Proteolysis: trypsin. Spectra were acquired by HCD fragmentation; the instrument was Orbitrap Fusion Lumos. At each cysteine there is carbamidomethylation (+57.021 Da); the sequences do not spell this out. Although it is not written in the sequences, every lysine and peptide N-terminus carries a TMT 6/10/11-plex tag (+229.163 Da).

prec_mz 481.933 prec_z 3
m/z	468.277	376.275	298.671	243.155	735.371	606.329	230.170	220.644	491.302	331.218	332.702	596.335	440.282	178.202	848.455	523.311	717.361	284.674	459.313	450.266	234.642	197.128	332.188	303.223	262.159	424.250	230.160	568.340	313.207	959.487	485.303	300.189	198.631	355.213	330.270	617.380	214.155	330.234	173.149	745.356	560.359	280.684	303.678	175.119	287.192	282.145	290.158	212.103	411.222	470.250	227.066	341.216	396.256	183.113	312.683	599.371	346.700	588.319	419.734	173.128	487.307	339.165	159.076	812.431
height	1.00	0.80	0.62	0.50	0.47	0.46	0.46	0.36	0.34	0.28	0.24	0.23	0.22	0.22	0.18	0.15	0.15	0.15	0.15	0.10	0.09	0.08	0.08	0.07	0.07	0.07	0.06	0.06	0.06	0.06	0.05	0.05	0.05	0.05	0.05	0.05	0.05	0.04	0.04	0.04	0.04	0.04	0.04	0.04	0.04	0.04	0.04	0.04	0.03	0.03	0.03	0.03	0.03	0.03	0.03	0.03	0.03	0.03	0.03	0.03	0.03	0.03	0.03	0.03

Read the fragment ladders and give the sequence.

Precursor m/z 481.933, charge 3+, neutral mass 1442.777 Da.

y ions: C-terminus first, starting mass water plus a proton (19.018):
y1 376.275: +357.257 = K(+229.16)
y2 491.302: +115.027 = D
y3 606.329: +115.027 = D
y4 735.371: +129.042 = E
y5 848.455: +113.084 = L/I
MH+ - last y ion: 595.33 = a stretch of undetermined residues

b series (read from the N-terminus; start 1.007, a proton):
b1 331.218: +330.211 = T with the terminal +229.16
b2 468.277: +137.059 = H
b3 596.335: +128.058 = Q

Matched to THQLEDDK, 1442.777 Da calc. The mass differences alone cannot distinguish L from I.

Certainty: very strong, 99%
Fragment matches:
- 376.28: y1+
- 491.30: y2+
- 606.33: y3+
- 735.37: y4+
- 848.46: y5+
- 331.22: b1+
- 468.28: b2+
- 234.64: b2++
- 596.34: b3+
- 298.67: b3++
- 355.21: b4++
- 419.73: b5++
- 588.32: y3-H2O+
- 717.36: y4-H2O+
- 959.49: y6-NH3+
- 450.27: b2-H2O+
- 290.16: b3-NH3++
- 346.70: b4-NH3++
- 411.22: b5-NH3++
- 303.22: a1+
- 440.28: a2+
- 568.34: a3+
- 230.17: intact tag